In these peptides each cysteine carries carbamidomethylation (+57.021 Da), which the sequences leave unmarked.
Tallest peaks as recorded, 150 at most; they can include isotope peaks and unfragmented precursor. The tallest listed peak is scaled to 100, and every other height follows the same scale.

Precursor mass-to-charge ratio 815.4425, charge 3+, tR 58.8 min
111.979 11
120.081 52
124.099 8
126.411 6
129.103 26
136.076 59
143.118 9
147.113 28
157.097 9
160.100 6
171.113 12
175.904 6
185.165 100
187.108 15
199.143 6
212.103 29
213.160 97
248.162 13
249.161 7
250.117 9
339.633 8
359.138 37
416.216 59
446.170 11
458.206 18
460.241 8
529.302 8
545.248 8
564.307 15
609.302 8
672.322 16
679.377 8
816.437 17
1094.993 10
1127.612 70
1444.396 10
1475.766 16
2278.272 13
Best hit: LVVSPNM(+15.99)VIANYPTLHNFGLTK
Confidence in the match: 90%
PTMs: oxidation on M7
Monoisotopic mass: 2443.2934 Da
Protein: Pyruvate, phosphate dikinase (TPE_0041, S6A7R4)
Position in protein: 91-112
Annotation: 120.08 is Imm-F | 129.10 is y1-H2O+ | 136.08 is Imm-Y | 143.12 is internal GL-CO | 147.11 is y1+ | 171.11 is internal GL | 185.17 is a2+ | 187.11 is internal VS | 199.14 is internal VV | 212.10 is internal PN | 213.16 is b2+ | 248.16 is y2+ | 359.14 is internal PNM(+15.99) | 446.17 is internal SPNM(+15.99) | 458.21 is internal PNM(+15.99)V | 564.31 is y10++ | 679.38 is y6+ | 1127.61 is y10+ | 1475.77 is y13+

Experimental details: Sample details: organism: Treponema pedis; material: cell pellet. Protease used: trypsin. Which instrument? Q Exactive.